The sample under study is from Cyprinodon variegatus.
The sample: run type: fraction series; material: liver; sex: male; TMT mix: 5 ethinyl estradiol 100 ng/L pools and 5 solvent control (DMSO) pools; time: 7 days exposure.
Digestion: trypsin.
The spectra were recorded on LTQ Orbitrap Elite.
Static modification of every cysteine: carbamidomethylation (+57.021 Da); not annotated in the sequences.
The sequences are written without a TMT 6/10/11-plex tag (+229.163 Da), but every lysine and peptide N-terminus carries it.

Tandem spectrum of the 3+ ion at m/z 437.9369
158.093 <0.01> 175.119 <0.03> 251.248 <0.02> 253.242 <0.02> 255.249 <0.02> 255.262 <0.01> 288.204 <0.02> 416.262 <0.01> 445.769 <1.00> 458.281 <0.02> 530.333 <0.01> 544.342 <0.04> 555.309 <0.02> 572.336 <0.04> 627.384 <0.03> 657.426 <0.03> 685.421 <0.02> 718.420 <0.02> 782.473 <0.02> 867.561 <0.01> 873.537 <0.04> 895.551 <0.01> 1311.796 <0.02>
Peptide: RGEIPLELR
How sure: confident, 99%
PTMs: only the fixed ones; Formula: C55[13C]4H103N16[15N]O16; Calculated monoisotopic mass: 1310.7873 Da; Error: +1.2 ppm; Bond coverage: 6 of 8; From protein: NSFL1 cofactor p47 (A0A3Q2E0T4); Protein positions: 216-224; Neutral mass: 1310.789 Da
Ion assignments: y1 175.119, y2 288.204, y4 530.333, y5 627.384, b3 572.336, b4 685.421, b5 782.473, b6 895.551, y1-NH3 158.093, b3-NH3 555.309, a3 544.342, a4 657.426, a6 867.561, p 1311.796